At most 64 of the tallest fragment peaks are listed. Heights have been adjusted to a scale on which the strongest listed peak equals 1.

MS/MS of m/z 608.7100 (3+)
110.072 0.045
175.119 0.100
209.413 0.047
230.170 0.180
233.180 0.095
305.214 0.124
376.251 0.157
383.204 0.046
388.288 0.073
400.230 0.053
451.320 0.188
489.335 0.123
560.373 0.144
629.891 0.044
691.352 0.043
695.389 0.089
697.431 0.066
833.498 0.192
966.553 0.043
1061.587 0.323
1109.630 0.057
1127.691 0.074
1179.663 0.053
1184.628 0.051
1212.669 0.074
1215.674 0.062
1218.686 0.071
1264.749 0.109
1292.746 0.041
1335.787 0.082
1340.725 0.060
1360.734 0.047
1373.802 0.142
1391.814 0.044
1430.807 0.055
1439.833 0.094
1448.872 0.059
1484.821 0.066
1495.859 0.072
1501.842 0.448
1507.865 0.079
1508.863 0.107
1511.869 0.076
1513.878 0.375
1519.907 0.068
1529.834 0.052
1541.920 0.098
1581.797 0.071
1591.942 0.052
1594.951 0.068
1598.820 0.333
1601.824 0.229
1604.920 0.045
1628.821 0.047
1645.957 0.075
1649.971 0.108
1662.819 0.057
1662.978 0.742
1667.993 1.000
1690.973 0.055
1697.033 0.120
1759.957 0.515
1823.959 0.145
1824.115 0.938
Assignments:
- 451.320: y1 +K[+304.2071]
- 695.389: y3 +ED
- 1127.691: y4 +K[+304.2071]
- 1264.749: y5 +H
- 1335.787: y6 +A
- 1448.872: y7 +L
- 376.251: b1 +[+304.2071]-A
- 489.335: b2 +L
- 560.373: b3 +A
- 697.431: b4 +H
- 629.891: b6++ +K[+304.2071]E
- 1373.802: b7 +D
- 1824.115: precursor
- 110.072: imm. H
- 305.214: whole tag
Possible identities: {"[+304.2071]-ALAHK[+304.2071]EDK[+304.2071]": 0.90}
Modifications: a TMTpro tag on the N-terminus, a TMTpro tag on K5 and a TMTpro tag on K8
Formula: C63[13C]21H141N15[15N]6O22
Explained intensity: 25%
Bond coverage: 7 of 7
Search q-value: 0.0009
Protein match: Alpha-2-macroglobulin (LOC103057914, A0A9F5J5F3)
Residues: 1142-1149
Species: Python bivittatus
Measured neutral mass: 1823.108 Da
Residues whose order the peaks leave open: none

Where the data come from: The biological source of the sample is Python bivittatus. Digestion protease: trypsin. The instrument was Q Exactive HF-X. Processing: isotope clusters collapsed and converted to charge 1; other peaks left as measured.